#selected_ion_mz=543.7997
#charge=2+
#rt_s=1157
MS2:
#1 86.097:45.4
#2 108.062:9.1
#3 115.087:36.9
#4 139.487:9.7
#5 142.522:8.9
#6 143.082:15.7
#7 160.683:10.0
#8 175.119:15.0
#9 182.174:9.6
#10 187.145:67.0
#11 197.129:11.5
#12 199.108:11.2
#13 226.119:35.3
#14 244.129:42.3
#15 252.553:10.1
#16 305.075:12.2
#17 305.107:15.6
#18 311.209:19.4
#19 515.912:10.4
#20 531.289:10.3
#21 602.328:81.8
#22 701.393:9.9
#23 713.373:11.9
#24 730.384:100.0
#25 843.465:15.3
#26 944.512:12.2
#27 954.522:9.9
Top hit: AATIQANIER
Confidence: 99%
Mods: none
Chemical formula: C45H79N15O16
Intensity explained: 63%
From protein: Ribosome quality control complex subunit 2 (SMACR_01600, A0A8S8ZWV0)
Location: 376-385
Neutral mass: 1085.585 Da
Order not fixed by the main ion series: N7-E9
Explained peaks: [(86.097, "imm. L/I"), (115.087, "a2+"), (143.082, "b2+"), (175.119, "y1+"), (226.119, "b3-H2O+"), (244.129, "b3+"), (531.289, "y4+"), (602.328, "y5+"), (730.384, "y6+"), (843.465, "y7+"), (944.512, "y8+")]

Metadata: The analysed material came from Sordaria macrospora. Conditions of this sample: genotype: wild type; medium: SWG medium. The digest was prepared with trypsin. Mass spectrometer: Q Exactive HF. Fragmentation method: HCD.